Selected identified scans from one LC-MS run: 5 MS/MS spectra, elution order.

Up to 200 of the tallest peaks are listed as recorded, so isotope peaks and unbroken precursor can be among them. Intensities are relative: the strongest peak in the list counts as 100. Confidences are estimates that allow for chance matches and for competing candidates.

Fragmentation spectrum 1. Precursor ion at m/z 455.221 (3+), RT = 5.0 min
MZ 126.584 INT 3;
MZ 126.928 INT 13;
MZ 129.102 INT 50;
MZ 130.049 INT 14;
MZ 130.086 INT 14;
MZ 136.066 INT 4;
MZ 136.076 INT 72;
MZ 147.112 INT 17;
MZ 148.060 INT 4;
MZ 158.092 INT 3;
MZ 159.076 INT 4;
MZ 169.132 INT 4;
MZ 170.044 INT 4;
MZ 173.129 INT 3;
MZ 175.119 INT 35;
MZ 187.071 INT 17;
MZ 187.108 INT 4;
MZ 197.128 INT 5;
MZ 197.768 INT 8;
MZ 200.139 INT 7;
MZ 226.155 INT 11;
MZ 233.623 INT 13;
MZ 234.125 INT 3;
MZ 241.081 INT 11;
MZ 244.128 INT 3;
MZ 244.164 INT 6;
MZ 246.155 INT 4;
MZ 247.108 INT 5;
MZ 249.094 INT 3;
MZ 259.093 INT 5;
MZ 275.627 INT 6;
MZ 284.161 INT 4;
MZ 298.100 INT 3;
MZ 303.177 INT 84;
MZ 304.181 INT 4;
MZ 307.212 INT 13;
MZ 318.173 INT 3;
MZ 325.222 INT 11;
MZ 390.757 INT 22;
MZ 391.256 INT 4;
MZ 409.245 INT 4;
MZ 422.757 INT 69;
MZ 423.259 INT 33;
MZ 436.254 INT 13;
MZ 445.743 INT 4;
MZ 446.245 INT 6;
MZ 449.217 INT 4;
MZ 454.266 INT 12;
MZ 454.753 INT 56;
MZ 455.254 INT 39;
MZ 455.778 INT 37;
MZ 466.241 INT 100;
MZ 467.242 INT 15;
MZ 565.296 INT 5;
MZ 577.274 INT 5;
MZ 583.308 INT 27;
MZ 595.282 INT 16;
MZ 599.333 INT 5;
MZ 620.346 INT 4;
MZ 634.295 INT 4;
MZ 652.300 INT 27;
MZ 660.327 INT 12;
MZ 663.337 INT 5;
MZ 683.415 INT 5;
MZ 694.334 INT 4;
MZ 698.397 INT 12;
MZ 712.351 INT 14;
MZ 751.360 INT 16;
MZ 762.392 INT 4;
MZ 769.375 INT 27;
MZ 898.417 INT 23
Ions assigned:
175.12 y_1 +R
246.16 y_2 +A
303.18 y_3 +G
466.24 y_4 +Y
233.62 y_4++
595.28 y_5 +E
652.30 y_6 +G
226.16 b_2 +KP
325.22 b_3 +V
583.31 b_5 +EE
712.35 b_6 +E
769.38 b_7 +G
898.42 b_8 +E
158.09 y_1-NH3
577.27 y_5-H2O
634.30 y_6-H2O
307.21 b_3-H2O
436.25 b_4-H2O
565.30 b_5-H2O
694.33 b_6-H2O
751.36 b_7-H2O
449.22 parent-H2O+++
159.08 int. EG-CO
169.13 int. PV-CO
187.07 int. EG
197.13 int. PV
241.08 int. EE-H2O
259.09 int. EE
136.08 Y immonium
234.13 y_4++ isotope
304.18 y_3 isotope
467.24 y_4 isotope
First choice: KPVEEEGEYGAR - 99%
Calculated monoisotopic mass: 1362.6416 Da; Order not shown by the fragments: K1-P2

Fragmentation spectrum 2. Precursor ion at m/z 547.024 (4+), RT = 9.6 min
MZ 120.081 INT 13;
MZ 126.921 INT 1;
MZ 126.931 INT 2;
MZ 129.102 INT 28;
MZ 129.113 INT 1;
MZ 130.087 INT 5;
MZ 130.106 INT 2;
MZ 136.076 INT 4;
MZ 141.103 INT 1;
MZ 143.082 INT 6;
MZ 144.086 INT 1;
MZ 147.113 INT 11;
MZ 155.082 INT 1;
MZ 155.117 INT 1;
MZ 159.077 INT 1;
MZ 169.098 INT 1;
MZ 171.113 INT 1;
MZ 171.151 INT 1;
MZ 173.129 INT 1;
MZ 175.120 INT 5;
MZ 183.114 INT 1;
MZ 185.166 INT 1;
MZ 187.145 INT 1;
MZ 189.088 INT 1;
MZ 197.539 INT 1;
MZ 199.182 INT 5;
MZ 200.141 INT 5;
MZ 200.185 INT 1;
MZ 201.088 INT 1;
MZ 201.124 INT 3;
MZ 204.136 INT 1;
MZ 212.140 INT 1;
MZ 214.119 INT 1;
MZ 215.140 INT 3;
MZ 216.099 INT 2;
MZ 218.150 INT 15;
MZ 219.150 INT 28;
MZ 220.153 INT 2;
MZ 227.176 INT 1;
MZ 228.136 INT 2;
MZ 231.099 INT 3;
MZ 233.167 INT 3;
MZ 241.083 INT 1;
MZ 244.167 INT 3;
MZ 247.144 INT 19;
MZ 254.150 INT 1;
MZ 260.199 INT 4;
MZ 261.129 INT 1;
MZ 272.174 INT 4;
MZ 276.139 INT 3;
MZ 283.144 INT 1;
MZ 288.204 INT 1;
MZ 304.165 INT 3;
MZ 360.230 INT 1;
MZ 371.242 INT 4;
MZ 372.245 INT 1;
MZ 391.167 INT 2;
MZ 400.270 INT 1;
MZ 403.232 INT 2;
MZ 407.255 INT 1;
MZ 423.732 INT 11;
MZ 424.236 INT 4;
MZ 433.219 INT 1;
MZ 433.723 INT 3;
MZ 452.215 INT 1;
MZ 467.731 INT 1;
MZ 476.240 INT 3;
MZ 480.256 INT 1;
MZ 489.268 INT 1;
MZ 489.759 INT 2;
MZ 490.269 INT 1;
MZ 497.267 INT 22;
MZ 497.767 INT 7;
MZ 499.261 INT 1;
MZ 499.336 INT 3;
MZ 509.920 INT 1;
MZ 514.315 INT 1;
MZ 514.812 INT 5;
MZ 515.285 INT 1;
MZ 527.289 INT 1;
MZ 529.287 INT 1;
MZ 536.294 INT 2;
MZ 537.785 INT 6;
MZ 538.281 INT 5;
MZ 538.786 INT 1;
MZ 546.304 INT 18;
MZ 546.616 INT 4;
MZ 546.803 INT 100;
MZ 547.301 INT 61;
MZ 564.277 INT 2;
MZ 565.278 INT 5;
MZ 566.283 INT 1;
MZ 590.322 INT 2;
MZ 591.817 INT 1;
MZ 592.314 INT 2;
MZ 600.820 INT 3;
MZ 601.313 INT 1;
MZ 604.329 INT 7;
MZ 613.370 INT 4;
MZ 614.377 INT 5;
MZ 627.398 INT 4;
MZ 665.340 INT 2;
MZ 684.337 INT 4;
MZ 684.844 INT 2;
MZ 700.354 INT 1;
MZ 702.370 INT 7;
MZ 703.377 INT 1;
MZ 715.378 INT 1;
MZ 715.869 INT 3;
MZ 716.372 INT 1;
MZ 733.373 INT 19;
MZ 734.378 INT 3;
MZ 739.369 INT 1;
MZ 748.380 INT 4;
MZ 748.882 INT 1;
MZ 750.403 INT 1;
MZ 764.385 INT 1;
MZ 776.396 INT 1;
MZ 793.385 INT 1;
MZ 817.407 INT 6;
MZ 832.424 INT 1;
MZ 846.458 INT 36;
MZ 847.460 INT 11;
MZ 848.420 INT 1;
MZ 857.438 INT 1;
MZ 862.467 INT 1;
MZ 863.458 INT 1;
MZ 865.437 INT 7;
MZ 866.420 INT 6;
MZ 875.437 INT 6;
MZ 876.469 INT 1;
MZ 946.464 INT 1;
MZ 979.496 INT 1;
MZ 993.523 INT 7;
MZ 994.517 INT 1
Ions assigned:
175.12 y_1 +R
272.17 y_2 +P
400.27 y_3 +K
499.34 y_4 +V
627.40 y_5 +Q
407.26 y_7++ +SV
536.29 y_9++ +EE
600.82 y_10++ +E
665.34 y_11++ +E
715.87 y_12++ +T
764.39 y_13++ +P
216.10 b_2 +TN
527.29 y_9-H2O++
591.82 y_10-H2O++
592.31 y_10-NH3++
848.42 y_15-H2O++
129.11 R immonium
716.37 y_12++ isotope
First choice: TNKQEGPTEEEESVQVKPR - 90%
Calculated monoisotopic mass: 2184.0659 Da; Order not shown by the fragments: T1-N2, K3-G6, S13-V14

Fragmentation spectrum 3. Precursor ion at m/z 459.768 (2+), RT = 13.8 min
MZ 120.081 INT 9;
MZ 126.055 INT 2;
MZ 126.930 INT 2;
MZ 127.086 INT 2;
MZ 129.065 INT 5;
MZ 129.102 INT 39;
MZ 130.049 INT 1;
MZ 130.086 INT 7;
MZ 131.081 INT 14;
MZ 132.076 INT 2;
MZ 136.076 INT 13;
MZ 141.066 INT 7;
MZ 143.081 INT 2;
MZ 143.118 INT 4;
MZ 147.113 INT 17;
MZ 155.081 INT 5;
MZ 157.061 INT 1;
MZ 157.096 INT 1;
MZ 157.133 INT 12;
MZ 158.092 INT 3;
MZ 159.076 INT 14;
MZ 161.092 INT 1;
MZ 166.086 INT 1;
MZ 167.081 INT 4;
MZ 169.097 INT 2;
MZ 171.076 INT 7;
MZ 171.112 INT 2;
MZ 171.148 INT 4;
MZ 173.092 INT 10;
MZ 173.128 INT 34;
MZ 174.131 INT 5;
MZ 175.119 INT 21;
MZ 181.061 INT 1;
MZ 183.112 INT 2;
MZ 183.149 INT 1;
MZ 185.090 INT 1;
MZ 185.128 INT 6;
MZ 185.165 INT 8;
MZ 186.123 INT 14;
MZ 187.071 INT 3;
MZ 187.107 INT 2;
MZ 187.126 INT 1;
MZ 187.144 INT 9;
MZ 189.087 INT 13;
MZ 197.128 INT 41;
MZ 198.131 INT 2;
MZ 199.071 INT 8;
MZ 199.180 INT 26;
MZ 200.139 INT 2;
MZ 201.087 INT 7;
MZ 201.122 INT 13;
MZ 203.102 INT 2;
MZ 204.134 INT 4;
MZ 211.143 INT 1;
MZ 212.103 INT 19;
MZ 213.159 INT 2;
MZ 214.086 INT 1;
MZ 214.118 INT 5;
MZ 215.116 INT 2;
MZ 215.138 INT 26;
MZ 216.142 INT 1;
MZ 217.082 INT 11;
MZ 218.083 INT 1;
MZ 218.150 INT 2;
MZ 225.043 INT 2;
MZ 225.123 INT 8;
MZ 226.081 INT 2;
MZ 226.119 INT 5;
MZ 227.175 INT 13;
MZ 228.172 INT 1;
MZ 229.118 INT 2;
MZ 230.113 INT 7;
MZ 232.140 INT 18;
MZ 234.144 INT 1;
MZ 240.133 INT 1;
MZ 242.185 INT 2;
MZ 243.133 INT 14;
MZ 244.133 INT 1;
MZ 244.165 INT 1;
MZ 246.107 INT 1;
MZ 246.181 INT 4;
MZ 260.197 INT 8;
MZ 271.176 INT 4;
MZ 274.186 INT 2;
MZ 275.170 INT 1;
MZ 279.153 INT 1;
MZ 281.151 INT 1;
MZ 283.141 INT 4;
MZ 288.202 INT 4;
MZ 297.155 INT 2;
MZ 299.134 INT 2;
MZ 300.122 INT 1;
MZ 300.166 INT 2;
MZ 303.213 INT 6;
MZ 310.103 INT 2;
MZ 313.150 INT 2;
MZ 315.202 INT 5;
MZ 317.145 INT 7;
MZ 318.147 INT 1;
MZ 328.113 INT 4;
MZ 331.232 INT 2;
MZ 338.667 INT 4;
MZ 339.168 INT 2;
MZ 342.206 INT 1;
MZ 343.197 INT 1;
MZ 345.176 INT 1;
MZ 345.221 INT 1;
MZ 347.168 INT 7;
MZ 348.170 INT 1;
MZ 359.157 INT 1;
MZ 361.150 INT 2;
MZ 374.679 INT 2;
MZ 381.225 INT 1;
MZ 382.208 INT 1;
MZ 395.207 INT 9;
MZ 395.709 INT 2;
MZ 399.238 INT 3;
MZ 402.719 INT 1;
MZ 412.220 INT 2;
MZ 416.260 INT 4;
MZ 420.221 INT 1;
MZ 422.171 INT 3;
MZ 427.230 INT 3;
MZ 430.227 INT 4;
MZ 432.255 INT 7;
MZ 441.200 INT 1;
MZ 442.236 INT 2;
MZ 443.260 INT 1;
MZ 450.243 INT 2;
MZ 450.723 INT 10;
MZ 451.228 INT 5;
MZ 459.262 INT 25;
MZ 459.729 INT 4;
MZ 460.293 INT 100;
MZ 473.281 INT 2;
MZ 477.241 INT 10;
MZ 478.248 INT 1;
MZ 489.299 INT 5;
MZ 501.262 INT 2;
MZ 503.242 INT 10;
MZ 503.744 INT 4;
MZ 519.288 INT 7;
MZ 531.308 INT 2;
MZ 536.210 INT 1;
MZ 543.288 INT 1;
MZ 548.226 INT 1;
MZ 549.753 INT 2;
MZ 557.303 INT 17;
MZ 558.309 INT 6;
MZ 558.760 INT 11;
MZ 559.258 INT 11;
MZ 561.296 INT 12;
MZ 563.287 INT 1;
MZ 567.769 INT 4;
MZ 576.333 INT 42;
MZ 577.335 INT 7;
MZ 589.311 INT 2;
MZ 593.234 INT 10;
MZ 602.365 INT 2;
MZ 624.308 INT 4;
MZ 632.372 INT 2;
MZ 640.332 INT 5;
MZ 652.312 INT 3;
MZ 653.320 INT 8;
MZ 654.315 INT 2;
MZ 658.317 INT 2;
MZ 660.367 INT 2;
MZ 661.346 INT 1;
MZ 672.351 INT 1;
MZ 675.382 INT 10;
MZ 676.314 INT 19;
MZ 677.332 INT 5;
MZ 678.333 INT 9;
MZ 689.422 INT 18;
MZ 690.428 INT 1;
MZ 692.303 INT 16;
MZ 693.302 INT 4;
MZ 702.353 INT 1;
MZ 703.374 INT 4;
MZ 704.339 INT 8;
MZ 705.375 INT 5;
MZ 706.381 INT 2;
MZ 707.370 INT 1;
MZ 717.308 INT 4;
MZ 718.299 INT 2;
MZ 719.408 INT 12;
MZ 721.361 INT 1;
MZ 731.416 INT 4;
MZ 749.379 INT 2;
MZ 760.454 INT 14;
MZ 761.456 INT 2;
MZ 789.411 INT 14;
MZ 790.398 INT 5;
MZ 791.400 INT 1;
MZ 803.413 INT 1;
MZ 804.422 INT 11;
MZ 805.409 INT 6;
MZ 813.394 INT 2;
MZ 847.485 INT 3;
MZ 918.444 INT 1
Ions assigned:
147.11 y_1 +K
260.20 y_2 +I
331.23 y_3 +A
489.30 y_5 +SA
576.33 y_6 +S
689.42 y_7 +I
760.45 y_8 +A
847.49 y_9 +S
159.08 b_2 +AS
230.11 b_3 +A
343.20 b_4 +I
430.23 b_5 +S
129.10 y_1-H2O
130.09 y_1-NH3
242.19 y_2-H2O
141.07 b_2-H2O
212.10 b_3-H2O
412.22 b_5-H2O
131.08 a_2
315.20 a_4
577.34 y_6 isotope
690.43 y_7 isotope
761.46 y_8 isotope
First choice: ASAISSAAIK - 99%
Calculated monoisotopic mass: 917.5182 Da; Order not shown by the fragments: S6-A7

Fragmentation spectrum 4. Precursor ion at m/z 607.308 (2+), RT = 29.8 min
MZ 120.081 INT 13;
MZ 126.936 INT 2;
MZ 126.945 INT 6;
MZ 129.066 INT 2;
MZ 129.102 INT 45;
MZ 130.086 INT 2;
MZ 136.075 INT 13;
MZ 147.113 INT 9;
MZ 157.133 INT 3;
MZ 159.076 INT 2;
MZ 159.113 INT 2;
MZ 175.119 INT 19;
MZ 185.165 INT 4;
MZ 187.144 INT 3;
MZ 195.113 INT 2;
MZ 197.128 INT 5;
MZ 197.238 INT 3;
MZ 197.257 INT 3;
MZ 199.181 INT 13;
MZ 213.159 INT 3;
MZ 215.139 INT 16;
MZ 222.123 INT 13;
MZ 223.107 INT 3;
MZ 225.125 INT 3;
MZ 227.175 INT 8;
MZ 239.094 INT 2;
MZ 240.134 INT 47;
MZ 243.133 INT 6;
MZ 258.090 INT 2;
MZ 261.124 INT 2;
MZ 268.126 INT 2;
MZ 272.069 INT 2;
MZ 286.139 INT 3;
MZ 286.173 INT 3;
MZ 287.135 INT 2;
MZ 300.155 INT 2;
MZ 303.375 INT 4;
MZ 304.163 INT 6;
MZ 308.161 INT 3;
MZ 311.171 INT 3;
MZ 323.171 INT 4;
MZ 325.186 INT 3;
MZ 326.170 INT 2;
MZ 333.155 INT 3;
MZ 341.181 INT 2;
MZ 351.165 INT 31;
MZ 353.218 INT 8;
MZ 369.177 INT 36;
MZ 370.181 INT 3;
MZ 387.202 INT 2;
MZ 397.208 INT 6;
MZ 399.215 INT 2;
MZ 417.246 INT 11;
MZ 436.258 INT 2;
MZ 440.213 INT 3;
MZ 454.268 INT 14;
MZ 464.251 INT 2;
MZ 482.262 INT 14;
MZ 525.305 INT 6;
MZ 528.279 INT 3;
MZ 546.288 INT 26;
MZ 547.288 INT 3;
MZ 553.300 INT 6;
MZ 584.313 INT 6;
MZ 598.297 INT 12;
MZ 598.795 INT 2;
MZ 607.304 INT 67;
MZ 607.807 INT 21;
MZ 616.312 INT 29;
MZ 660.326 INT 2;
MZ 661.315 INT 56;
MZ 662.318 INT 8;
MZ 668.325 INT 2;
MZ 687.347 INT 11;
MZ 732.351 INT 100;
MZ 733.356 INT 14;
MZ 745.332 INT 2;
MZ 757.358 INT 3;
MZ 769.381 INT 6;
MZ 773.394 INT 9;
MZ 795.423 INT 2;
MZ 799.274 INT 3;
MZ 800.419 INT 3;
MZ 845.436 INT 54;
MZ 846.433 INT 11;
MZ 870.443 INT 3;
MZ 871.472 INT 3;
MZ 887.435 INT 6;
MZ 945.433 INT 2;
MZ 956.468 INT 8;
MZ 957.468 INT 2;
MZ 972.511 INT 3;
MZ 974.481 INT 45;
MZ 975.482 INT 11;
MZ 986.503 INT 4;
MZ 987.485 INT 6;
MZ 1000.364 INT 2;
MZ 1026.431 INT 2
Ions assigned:
175.12 y_1 +R
304.16 y_2 +E
546.29 y_4 +LE
661.32 y_5 +D
732.35 y_6 +A
845.44 y_7 +L
974.48 y_8 +E
240.13 b_2 +[Gln->pyro-Glu]-QK
369.18 b_3 +E
482.26 b_4 +L
553.30 b_5 +A
668.33 b_6 +D
287.14 y_2-NH3
528.28 y_4-H2O
956.47 y_8-H2O
222.12 b_2-H2O
223.11 b_2-NH3
351.17 b_3-H2O
464.25 b_4-H2O
341.18 a_3
454.27 a_4
525.31 a_5
598.30 parent-H2O++
607.30 parent++
215.14 int. EL-CO
225.13 int. EL-H2O
243.13 int. EL
300.16 int. LAD
370.18 b_3 isotope
547.29 y_4 isotope
598.80 parent-H2O++ isotope
607.81 parent++ isotope
662.32 y_5 isotope
733.36 y_6 isotope
846.43 y_7 isotope
957.47 y_8-H2O isotope
975.48 y_8 isotope
First choice: [Gln->pyro-Glu]-QKELADLEER - 95%
Calculated monoisotopic mass: 1212.5986 Da; Order not shown by the fragments: Q1-K2, L7-E8

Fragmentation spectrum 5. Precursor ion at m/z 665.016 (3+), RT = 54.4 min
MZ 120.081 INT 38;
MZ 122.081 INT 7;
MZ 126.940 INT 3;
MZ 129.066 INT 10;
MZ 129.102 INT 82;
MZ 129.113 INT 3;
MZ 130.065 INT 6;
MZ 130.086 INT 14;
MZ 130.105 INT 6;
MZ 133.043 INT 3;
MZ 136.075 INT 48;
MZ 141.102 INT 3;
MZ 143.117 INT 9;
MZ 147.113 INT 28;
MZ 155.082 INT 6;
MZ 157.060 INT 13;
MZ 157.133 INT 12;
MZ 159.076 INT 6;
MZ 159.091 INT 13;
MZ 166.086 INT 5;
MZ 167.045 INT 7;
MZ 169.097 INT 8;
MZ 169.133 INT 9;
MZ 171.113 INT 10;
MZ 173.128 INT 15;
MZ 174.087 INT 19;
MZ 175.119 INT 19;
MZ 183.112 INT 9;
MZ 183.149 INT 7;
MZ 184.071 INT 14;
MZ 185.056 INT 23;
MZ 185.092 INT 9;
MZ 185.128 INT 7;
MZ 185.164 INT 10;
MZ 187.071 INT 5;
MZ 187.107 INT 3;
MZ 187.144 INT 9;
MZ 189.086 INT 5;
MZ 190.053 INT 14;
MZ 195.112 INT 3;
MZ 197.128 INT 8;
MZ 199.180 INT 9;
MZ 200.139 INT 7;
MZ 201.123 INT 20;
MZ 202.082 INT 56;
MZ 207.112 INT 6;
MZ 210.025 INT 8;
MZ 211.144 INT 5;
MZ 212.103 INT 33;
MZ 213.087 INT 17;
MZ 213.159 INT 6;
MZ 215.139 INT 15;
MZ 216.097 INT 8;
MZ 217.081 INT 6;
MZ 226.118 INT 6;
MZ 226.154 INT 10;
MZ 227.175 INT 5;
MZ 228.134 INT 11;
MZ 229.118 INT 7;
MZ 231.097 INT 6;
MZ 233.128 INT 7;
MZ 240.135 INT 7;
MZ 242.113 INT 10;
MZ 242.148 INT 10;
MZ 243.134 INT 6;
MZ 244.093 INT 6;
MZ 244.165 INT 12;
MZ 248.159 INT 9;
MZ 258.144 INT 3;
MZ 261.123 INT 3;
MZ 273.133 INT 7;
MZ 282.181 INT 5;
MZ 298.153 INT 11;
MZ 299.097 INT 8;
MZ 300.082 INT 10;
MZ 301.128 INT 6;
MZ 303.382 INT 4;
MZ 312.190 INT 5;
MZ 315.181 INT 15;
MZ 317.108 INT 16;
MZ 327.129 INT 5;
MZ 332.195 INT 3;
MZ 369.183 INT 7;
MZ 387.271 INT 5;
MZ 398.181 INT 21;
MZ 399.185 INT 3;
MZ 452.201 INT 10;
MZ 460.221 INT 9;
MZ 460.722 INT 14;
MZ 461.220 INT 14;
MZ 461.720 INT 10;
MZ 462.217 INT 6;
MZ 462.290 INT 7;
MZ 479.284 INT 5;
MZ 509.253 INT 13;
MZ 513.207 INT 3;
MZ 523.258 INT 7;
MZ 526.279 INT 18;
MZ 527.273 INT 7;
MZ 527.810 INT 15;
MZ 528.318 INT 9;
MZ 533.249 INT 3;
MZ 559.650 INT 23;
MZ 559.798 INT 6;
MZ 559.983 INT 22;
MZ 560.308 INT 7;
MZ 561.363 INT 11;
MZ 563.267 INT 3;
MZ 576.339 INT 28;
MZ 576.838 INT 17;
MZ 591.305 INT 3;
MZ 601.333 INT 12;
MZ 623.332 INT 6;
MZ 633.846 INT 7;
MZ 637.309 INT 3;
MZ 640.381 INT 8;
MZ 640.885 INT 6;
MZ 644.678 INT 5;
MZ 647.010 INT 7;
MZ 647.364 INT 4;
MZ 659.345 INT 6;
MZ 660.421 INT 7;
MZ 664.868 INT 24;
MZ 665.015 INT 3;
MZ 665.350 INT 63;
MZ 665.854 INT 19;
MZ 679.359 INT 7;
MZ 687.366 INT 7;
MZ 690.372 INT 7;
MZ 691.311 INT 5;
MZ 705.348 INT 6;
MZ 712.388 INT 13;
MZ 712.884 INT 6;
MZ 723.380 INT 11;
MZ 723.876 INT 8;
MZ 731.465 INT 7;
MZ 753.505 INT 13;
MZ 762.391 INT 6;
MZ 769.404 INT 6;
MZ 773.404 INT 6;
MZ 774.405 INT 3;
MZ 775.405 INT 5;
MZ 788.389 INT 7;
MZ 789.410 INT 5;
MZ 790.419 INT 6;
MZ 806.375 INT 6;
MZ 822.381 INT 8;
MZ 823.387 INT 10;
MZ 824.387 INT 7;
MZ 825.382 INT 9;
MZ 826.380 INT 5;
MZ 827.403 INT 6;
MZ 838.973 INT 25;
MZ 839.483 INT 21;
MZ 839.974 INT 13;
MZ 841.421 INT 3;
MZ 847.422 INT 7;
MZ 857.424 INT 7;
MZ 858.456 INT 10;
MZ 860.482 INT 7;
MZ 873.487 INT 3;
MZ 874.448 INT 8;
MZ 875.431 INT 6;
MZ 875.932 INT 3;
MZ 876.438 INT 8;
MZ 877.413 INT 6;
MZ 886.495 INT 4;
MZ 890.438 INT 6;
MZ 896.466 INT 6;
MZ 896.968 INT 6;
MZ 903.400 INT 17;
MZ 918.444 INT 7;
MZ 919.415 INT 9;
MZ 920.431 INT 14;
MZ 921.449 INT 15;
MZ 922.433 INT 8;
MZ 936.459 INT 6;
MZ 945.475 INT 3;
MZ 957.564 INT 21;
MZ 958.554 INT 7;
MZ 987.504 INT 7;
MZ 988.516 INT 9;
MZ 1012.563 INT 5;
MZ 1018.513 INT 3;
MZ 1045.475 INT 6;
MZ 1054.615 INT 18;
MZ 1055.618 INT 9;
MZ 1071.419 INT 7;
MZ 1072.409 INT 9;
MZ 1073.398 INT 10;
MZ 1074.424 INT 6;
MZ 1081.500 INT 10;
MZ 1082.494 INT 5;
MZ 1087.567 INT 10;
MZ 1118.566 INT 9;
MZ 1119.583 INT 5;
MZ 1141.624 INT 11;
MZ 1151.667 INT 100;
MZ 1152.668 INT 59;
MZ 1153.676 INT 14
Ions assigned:
147.11 y_1 +K
248.16 y_2 +T
462.29 y_4 +TL
561.36 y_5 +V
660.42 y_6 +V
731.47 y_7 +A
957.56 y_9 +PE
479.28 y_9++
1054.62 y_10 +P
527.81 y_10++
1151.67 y_11 +P
576.34 y_11++
640.38 y_12++ +K
838.97 y_15++ +PNW
559.65 y_15+++
202.08 b_2 +NS
317.11 b_3 +D
129.10 y_1-H2O
130.09 y_1-NH3
184.07 b_2-H2O
185.06 b_2-NH3
299.10 b_3-H2O
300.08 b_3-NH3
174.09 a_2
659.35 parent-NH3+++
665.02 parent+++
327.13 int. DPN
398.18 int. PNW
513.21 int. DPNW
526.28 int. PNWK
623.33 int. PNWKP
159.09 W immonium
399.19 int. PNW isotope
559.98 y_15+++ isotope
576.84 y_11++ isotope
640.89 y_12++ isotope
1055.62 y_10 isotope
1152.67 y_11 isotope
1153.68 y_11 2nd isotope
First choice: NSDPNWKPPPEAVVTLTK - 99%
Calculated monoisotopic mass: 1992.0316 Da; Taxon: Stylophora pistillata; Order not shown by the fragments: N1-S2, P4-W6, P10-E11, T15-L16

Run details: Proteolysis: trypsin. Fragmentation | HCD.